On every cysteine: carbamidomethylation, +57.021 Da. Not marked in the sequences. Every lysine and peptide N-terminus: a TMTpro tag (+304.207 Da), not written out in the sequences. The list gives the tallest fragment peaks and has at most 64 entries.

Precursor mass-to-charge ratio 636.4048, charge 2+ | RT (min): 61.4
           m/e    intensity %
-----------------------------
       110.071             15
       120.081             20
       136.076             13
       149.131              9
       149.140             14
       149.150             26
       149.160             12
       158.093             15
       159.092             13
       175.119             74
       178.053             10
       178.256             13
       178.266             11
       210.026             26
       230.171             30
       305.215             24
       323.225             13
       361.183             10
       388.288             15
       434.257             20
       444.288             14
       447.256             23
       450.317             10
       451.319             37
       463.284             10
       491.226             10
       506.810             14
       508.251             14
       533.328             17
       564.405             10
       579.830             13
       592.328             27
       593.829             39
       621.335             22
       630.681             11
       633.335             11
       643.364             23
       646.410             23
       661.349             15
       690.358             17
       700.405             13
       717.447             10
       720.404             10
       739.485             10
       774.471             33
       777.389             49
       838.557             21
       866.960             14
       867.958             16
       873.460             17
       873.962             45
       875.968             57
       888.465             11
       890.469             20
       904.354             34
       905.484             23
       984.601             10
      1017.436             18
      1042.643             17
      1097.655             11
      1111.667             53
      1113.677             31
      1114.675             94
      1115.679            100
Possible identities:
1. EVIAGPLLR	99%
Formula: C52[13C]7H103N13[15N]2O15
Mass error: +1.3 ppm
Matched intensity: 18%
Bonds covered: 7 of 8
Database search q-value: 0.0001
Source protein: Nucleoredoxin (Nxn, P97346)
Stretches of unproven order: P6-L7
Ion assignments: [(158.093, "y1-NH3+"), (175.119, "y1+"), (305.215, "cleaved tag"), (434.257, "b1+"), (533.328, "b2+"), (646.410, "b3+"), (717.447, "b4+"), (739.485, "y7+"), (774.471, "b5+"), (838.557, "y8+"), (984.601, "b7+")]
Another precursor seems to contribute: RPSENLGQVLFGER/3 at m/z 636.02, with y3+ 361.183, y4+ 508.251, y5+ 621.335, y6+ 720.404, y8+ 905.484

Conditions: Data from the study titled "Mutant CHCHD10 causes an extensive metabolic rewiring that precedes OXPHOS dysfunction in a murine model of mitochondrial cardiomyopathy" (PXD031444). In terms of species, the sample is from Mus musculus. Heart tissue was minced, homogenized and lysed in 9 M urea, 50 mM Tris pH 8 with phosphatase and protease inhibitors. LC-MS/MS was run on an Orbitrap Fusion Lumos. Conditions of this sample: material: heart. Proteins were digested with trypsin. Measured on Orbitrap Fusion Lumos (HCD).